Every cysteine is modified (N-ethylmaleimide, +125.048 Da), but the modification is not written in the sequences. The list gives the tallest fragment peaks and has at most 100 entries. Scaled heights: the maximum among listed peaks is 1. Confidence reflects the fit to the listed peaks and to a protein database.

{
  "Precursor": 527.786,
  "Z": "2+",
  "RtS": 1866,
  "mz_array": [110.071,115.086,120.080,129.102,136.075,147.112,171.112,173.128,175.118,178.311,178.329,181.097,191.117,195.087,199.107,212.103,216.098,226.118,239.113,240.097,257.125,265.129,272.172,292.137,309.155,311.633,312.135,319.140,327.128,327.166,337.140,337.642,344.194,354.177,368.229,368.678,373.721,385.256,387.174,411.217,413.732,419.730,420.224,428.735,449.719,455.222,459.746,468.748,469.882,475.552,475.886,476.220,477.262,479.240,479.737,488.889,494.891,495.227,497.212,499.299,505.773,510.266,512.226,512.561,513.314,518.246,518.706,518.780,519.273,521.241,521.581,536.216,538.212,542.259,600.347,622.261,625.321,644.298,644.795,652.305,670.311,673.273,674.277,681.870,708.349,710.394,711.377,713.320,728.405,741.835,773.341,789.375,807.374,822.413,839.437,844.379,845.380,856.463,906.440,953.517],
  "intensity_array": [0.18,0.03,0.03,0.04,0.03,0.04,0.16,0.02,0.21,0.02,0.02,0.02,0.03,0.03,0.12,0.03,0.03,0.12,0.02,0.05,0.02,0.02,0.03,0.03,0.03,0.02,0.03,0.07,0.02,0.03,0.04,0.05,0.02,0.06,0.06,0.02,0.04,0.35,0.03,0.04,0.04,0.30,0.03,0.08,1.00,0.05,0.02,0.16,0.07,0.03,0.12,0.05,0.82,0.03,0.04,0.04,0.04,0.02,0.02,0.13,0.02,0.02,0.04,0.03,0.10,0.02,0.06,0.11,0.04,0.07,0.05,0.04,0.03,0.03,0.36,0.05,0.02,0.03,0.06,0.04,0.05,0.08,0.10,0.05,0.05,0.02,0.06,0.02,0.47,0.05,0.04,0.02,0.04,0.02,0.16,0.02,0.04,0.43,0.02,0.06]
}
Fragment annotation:
m/z 175.118: y1 +R
m/z 385.256: y3 +PL
m/z 513.314: y4 +Q
m/z 600.347: y5 +S
m/z 728.405: y6 +Q
m/z 856.463: y7 +Q
m/z 428.735: y7 2+
m/z 953.517: y8 +P
m/z 477.262: y8 2+
m/z 199.107: b2 +TP
m/z 327.166: b3 +Q
m/z 455.222: b4 +Q
m/z 542.259: b5 +S
m/z 670.311: b6 +Q
m/z 368.229: y3-NH3
m/z 710.394: y6-H2O
m/z 711.377: y6-NH3
m/z 839.437: y7-NH3
m/z 419.730: y7-H2O 2+
m/z 420.224: y7-NH3 2+
m/z 468.748: y8-NH3 2+
m/z 181.097: b2-H2O
m/z 309.155: b3-H2O
m/z 652.305: b6-H2O
m/z 171.112: a2
m/z 518.780: parent-H2O 2+
m/z 519.273: parent-NH3 2+
m/z 216.098: internal QS
m/z 226.118: internal PQ
m/z 257.125: internal QQ
m/z 354.177: internal PQQ
Leading candidate: TPQQSQPLR, 99%
Modified residues: none
Chemical formula: C44H75N15O15
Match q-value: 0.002
Measured neutral mass: 1053.557 Da
Cleavage: one end was not made by the enzyme

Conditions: The study's record names Yarrowia lipolytica and Rhodotorula toruloides. The sample: strain: IFO0880; material: cells; method: label-free data-dependent acquisition, Orbitrap Fusion Lumos. Peptides were generated by digestion with trypsin. Fragmentation: HCD.